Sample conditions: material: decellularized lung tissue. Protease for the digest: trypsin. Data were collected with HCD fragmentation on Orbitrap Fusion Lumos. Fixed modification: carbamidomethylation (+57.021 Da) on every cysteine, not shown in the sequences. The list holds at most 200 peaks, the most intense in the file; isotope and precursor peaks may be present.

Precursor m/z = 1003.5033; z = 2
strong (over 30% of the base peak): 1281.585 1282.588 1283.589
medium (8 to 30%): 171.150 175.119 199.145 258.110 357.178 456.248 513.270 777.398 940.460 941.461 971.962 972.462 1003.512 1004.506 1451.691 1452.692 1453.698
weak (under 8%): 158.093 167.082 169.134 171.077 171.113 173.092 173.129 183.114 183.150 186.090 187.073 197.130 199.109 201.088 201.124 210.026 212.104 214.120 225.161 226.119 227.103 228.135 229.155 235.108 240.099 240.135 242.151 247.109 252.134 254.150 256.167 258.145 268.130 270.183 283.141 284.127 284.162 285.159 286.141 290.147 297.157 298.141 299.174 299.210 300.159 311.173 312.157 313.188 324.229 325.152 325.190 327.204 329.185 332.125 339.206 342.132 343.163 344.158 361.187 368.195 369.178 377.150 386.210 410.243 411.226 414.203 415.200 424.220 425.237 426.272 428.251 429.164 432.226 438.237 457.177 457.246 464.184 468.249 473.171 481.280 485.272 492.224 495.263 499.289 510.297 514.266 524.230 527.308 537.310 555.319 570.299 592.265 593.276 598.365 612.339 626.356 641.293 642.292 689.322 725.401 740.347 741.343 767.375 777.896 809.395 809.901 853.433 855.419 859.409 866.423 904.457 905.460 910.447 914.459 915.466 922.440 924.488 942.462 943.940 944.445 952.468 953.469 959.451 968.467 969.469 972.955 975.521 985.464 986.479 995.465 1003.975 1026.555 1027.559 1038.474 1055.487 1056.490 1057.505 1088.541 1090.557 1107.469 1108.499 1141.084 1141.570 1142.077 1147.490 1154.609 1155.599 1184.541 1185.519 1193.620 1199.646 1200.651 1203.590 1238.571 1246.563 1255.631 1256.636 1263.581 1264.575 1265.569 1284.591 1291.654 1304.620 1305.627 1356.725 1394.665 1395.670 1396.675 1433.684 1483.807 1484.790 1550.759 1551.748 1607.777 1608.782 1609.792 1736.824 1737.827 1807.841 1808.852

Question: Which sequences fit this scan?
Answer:
- VVAQ[Deamidated]GVGIPEDSIFTMADR - 99%

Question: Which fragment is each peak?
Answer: y1 175.119 | y2 290.147 | y3 361.187 | y4 492.224 | y5 593.276 | y6 740.347 | y7 853.433 | y8 940.460 | y9 1055.487 | y10 1184.541 | y11 1281.585 | y11 2+ 641.293 | y12 1394.665 | y13 1451.691 | y14 1550.759 | y15 1607.777 | y16 1736.824 | y17 1807.841 | b2 199.145 | b3 270.183 | b5 456.248 | b6 555.319 | b7 612.339 | y1-NH3 158.093 | y3-NH3 344.158 | y8-H2O 922.440 | y9-NH3 1038.474 | y11-H2O 1263.581 | y11-NH3 1264.575 | y12-NH3 2+ 689.322 | y13-H2O 1433.684 | y14-NH3 2+ 767.375 | b5-H2O 438.237 | b6-H2O 537.310 | a2 171.150 | a5 428.251 | internal VA 171.113 | internal AQ[Deamidated]-CO 173.092 | internal SI-CO 173.129 | internal SI-H2O 183.114 | internal Q[Deamidated]G 187.073 | internal PE-CO 199.109 | internal AQ[Deamidated] 201.088 | internal SI 201.124 | internal GVG 214.120 | internal PE 227.103 | internal AQ[Deamidated]G 258.110 | internal Q[Deamidated]GV 286.141 | internal VAQ[Deamidated] 300.159 | internal GVGI 327.204 | internal PED 342.132 | internal Q[Deamidated]GVG 343.163 | internal VAQ[Deamidated]G 357.178 | internal PEDS 429.164 | y8 M+1 941.461 | y8 M+2 942.462 | y9 M+1 1056.490 | y11-NH3 M+1 1265.569 | y11 M+1 1282.588 | y11 M+2 1283.589 | y11 M+3 1284.591 | y12 M+1 1395.670 | y12 M+2 1396.675 | y13 M+1 1452.692 | y13 M+2 1453.698 | y15 M+1 1608.782 | y15 M+2 1609.792 | y16 M+1 1737.827 | y17 M+1 1808.852

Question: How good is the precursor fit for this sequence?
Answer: The calculated m/z is 1003.4986, so the error is +4.7 ppm.

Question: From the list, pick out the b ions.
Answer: b2, b3, b5, b6 and b7.

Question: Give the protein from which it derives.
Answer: Protein AMBP (AMBP, P02760), residues 167 to 185.

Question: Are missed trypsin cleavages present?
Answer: The peptide contains none.